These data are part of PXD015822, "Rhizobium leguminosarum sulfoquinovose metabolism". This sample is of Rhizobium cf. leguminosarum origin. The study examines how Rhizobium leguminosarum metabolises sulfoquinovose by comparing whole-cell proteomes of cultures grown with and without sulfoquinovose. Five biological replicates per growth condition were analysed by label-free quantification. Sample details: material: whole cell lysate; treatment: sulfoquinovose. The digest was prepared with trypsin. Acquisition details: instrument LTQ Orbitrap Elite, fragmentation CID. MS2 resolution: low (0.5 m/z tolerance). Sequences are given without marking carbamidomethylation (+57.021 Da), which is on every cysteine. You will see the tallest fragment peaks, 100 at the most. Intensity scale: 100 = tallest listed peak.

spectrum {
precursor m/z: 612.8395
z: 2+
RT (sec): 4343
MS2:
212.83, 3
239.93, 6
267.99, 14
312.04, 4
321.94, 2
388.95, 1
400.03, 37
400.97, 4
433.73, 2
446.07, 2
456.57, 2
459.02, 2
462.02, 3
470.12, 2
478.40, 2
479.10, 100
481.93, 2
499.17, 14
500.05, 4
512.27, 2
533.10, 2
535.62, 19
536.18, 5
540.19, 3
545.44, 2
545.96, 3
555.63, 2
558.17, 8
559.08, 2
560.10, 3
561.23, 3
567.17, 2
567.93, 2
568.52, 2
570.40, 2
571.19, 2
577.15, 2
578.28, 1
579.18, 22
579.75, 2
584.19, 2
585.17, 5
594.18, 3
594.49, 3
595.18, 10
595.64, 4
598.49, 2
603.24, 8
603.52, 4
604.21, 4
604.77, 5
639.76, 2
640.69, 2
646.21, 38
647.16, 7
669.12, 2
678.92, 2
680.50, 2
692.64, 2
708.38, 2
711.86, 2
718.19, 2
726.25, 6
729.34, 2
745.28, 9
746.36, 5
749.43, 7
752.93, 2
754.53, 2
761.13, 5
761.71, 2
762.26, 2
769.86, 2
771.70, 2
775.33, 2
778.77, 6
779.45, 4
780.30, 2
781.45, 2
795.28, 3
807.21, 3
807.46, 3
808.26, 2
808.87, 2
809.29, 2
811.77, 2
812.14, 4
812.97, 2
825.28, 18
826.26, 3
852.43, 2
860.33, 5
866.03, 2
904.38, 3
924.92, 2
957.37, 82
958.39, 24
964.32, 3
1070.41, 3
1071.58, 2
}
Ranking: {"GPLPDVFVPAGR": "very high, 99%"}
Precursor error: -1.5 ppm; Explained intensity: 66%; Bonds covered: 8 of 11; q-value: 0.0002; Neutral mass: 1223.664 Da
Fragment assignments: 400.03 -> y4 | 499.17 -> y5 | 646.21 -> y6 | 745.28 -> y7 | 860.33 -> y8 | 957.37 -> y9 | 479.10 -> y9 2+ | 1070.41 -> y10 | 535.62 -> y10 2+ | 584.19 -> y11 2+ | 267.99 -> b3 | 579.18 -> b6 | 726.25 -> b7 | 825.28 -> b8 | 462.02 -> b5-H2O | 561.23 -> b6-H2O | 807.21 -> b8-H2O | 904.38 -> b9-H2O | 400.97 -> y4 isotope | 500.05 -> y5 isotope | 647.16 -> y6 isotope | 826.26 -> b8 isotope | 958.39 -> y9 isotope